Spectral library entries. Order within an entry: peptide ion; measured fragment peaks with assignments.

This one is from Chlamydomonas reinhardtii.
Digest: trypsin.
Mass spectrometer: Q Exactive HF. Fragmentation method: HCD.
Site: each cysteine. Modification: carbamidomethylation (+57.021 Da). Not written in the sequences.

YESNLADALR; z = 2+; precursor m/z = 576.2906
(136.076 100%) Imm-Y
(859.463 43%) y8
(265.118 42%) a2
(147.101 25%)
(545.305 22%) y5
(175.119 20%) y1
(359.240 17%) y3
(120.081 17%)
(283.143 17%)
(355.070 16%)
(293.113 15%) b2
(202.084 11%) int SN
(129.103 11%)
(474.267 11%) y4
(143.118 9%)
(253.130 9%)
(843.448 8%)
(772.426 8%) y7
(311.139 8%)
(635.349 8%)
(147.113 8%)
(673.360 7%)
(266.150 7%)
(658.391 7%) y6
(697.354 6%)
(519.272 6%)
(171.113 6%)
(239.095 6%)
(988.497 6%) y9
(618.336 5%)
(235.118 5%)
(102.055 5%) Imm-E
(244.165 5%)
(110.071 5%)
(159.092 5%)
(525.339 5%)
(925.473 5%)
(450.748 5%)
(299.061 4%)
(200.139 4%) int NL-CO
(218.149 4%)
(130.086 4%)
(900.484 4%)
(173.092 4%)
(207.113 4%)
(230.077 4%)
(285.008 4%)
(892.447 4%)
(272.171 4%)
(506.283 4%)
(119.049 4%)
(156.077 4%)
(382.174 4%)
(199.180 4%)
(159.077 4%)
(659.324 4%)
(228.134 3%) int NL
(979.483 3%)
(158.093 3%) y1-NH3
(747.430 3%)
(145.097 3%)
(698.345 3%)
(147.044 3%)
(185.128 3%) int LA
Conf.: high, 99%

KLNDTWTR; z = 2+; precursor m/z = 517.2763
(129.102 100%)
(792.362 58%) y6
(905.446 51%) y7
(110.072 32%)
(563.293 31%) y4
(175.119 19%) y1
(197.165 16%)
(169.097 15%)
(508.760 13%) precursor-NH3²⁺
(678.323 12%) y5
(225.098 12%)
(897.460 11%)
(141.102 10%)
(810.429 9%)
(207.087 8%)
(235.093 7%)
(171.113 7%)
(215.139 7%)
(775.339 7%) y6-NH3
(297.192 7%)
(462.246 6%) y3
(242.186 6%) b2
(709.373 6%)
(101.108 6%) a1
(224.176 6%) b2-H2O
(523.297 6%)
(259.140 6%) y2-NH3
(466.279 5%)
(240.134 5%)
(888.420 5%) y7-NH3
(361.713 5%)
(276.165 5%) y2
(898.451 5%)
(158.092 4%) y1-NH3
(915.418 4%)
(159.092 4%) Imm-W
(225.160 4%) b2-NH3
(471.256 4%) b4
(239.150 4%)
(284.197 4%)
(214.191 4%) a2
(723.420 3%)
(917.420 3%)
(554.330 3%)
(256.176 3%)
(147.113 3%)
(115.087 3%)
(263.139 3%)
(916.434 3%)
(130.066 3%)
(156.077 3%)
(100.605 3%)
(500.253 3%)
(239.175 3%)
(445.218 2%) y3-NH3
(748.338 2%)
(102.092 2%)
(385.244 2%)
(352.196 2%)
(339.201 2%) b3-NH3
(212.139 2%)
(311.206 2%)
(198.123 2%)
(209.091 2%)
Conf.: high, 99%

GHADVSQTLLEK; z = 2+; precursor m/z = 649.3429
(195.088 100%) b2
(167.093 30%) a2
(178.061 28%)
(266.125 19%) b3
(1103.594 19%) y10
(147.113 18%) y1
(258.145 14%) y2-H2O
(129.102 14%) y1-H2O
(381.152 14%) b4
(642.330 13%)
(110.072 11%) Imm-H
(389.239 11%) y3
(175.119 11%)
(130.086 10%) y1-NH3
(276.155 10%) y2
(1032.558 10%) y9
(631.823 9%)
(818.463 9%) y7
(641.836 9%)
(150.066 9%)
(122.072 8%)
(796.357 7%) b8
(778.347 7%) b8-H2O
(502.324 7%) y4
(480.220 7%) b5
(1144.583 7%)
(1126.565 6%)
(248.114 6%) b3-H2O
(157.108 6%)
(603.373 5%) y5
(621.324 5%)
(909.443 5%) b9
(620.831 5%) y11²⁺
(389.678 5%) b8-H2O²⁺
(240.135 5%)
(917.530 4%) y8
(452.227 4%) a5
(421.207 4%)
(299.136 4%) int SQT-H2O
(145.050 3%)
(584.270 3%)
(243.134 3%) int LE
(209.104 3%) int HA
(166.061 3%)
(891.430 3%) b9-H2O
(743.308 3%)
(412.224 3%)
(112.087 3%)
(695.313 3%) b7
(346.115 2%)
(567.251 2%) b6
(215.139 2%) int TL
(626.317 2%)
(398.684 2%) b8²⁺
(317.146 2%) int SQT
(102.055 2%) Imm-E
(697.350 2%)
(761.328 2%)
(513.231 2%)
(1047.526 2%)
(101.072 2%) Imm-Q
(227.175 2%) int LL
(863.412 2%)
(874.410 2%)
Conf.: high, 99%

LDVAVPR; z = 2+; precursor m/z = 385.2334
(442.277 100%) y4
(541.346 94%) y5
(656.372 70%) y6
(255.145 57%) y2-NH3
(229.118 49%) b2
(201.124 45%) a2
(272.172 42%) y2
(225.043 41%)
(183.113 37%)
(371.240 31%) y3
(239.095 28%)
(175.119 28%) y1
(147.102 17%)
(171.113 13%) int VA
(286.140 13%) int DVA
(167.056 12%)
(120.081 12%)
(143.118 10%) int VA-CO
(157.134 10%)
(299.061 10%)
(295.103 7%)
(187.108 7%) int DV-CO
(215.104 6%) int DV
(320.144 6%)
(285.010 6%)
(354.214 6%) y3-NH3
(282.181 6%)
(140.082 5%)
(158.093 5%) y1-NH3
(328.186 5%) b3
(226.043 5%)
(112.087 4%) Imm-R-NH3
(486.338 4%)
(212.139 4%)
(129.102 4%)
(156.102 4%)
(149.045 4%)
(115.087 4%)
(227.021 4%)
(299.026 4%)
(529.344 4%)
(221.084 3%)
(136.076 3%)
(387.272 3%)
(367.069 3%)
(131.070 3%)
(230.149 3%)
(147.113 3%)
(300.061 3%)
(402.964 3%)
(257.247 3%)
(271.176 2%) y5²⁺
(300.190 2%) a3
(215.140 2%)
(672.399 2%)
(130.086 2%)
(656.486 2%)
(371.195 2%)
(639.353 2%) y6-NH3
(371.287 2%)
(442.326 2%)
(335.218 2%)
(313.115 2%)
(638.362 2%) y6-H2O
Conf.: high, 99%